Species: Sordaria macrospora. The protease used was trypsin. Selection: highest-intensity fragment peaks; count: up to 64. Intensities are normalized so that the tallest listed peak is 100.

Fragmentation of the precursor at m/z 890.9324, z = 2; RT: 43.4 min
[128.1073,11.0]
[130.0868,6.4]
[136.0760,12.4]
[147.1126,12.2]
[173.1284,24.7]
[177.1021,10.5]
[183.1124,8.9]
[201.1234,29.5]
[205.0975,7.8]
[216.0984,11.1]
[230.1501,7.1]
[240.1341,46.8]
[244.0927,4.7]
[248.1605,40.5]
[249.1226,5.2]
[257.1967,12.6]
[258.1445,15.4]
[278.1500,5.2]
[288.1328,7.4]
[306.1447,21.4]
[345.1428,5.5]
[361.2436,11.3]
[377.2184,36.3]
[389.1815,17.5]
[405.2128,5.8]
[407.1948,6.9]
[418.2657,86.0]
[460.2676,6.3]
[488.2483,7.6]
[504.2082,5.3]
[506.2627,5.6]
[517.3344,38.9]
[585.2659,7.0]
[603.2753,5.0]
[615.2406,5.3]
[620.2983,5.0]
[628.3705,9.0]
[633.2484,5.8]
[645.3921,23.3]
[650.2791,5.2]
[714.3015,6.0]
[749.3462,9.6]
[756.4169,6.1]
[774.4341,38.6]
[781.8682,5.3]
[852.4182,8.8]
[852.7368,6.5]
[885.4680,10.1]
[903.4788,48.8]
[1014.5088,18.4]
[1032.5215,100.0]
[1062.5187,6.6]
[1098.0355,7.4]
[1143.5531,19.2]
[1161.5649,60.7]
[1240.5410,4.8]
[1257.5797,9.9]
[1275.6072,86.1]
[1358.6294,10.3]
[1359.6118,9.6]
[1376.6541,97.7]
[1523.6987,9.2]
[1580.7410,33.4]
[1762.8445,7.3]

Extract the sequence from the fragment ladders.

With m/z 890.9324 and charge 2+, the precursor has a neutral mass of 1779.850 Da.

y ions read from the C-terminal end; the starting point is water plus a proton (19.018):
y1 147.1126: +128.0948 = K
y2 248.1605: +101.0479 = T
y3 361.2436: +113.0831 = L/I
y4 418.2657: +57.0221 = G
y5 517.3344: +99.0687 = V
y6 645.3921: +128.0577 = Q
y7 774.4341: +129.0420 = E
y8 903.4788: +129.0447 = E
y9 1032.5215: +129.0427 = E
y10 1161.5649: +129.0434 = E
y11 1275.6072: +114.0423 = N
y12 1376.6541: +101.0469 = T
y14 1580.7410: +204.0869 = a mass that would fit F + G
From the last y ion to the whole peptide (MH+): 200.12 = a mass that would fit L/I + S, or T + V

For the b series, read from the N-terminus and start from a proton (1.007):
b2 201.1234: +200.1161 = a mass that would fit L/I + S, or T + V
b3 258.1445: +57.0211 = G
b4 405.2128: +147.0683 = F
b5 506.2627: +101.0499 = T
b6 620.2983: +114.0356 = N
b7 749.3462: +129.0479 = E

Result: [200.1161 Da]GFTNEEEEQVGLTK, incomplete where a mass is shown. I and L are not distinguished.

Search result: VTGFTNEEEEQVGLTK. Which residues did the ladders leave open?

The gap of 200.1161 is VT, calculated 200.116.
Its calculated mass is 1779.853 Da, and the precursor gives 1779.850.

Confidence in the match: confident
Peak assignments: 147.1126 -> y1 | 248.1605 -> y2 | 361.2436 -> y3 | 418.2657 -> y4 | 517.3344 -> y5 | 645.3921 -> y6 | 774.4341 -> y7 | 903.4788 -> y8 | 1032.5215 -> y9 | 1161.5649 -> y10 | 1275.6072 -> y11 | 1376.6541 -> y12 | 1580.7410 -> y14 | 201.1234 -> b2 | 258.1445 -> b3 | 405.2128 -> b4 | 506.2627 -> b5 | 620.2983 -> b6 | 749.3462 -> b7 | 130.0868 -> y1-NH3 | 628.3705 -> y6-NH3 | 885.4680 -> y8-H2O | 1014.5088 -> y9-H2O | 1143.5531 -> y10-H2O | 781.8682 -> y14-H2O++ | 183.1124 -> b2-H2O | 240.1341 -> b3-H2O | 488.2483 -> b5-H2O | 603.2753 -> b6-NH3 | 173.1284 -> a2 | 230.1501 -> a3 | 377.2184 -> a4 | 177.1021 -> int. GF-CO | 205.0975 -> int. GF | 216.0984 -> int. TN | 244.0927 -> int. NE | 249.1226 -> int. FT | 288.1328 -> int. TGF-H2O | 306.1447 -> int. TGF | 345.1428 -> int. TNE | 407.1948 -> int. TGFT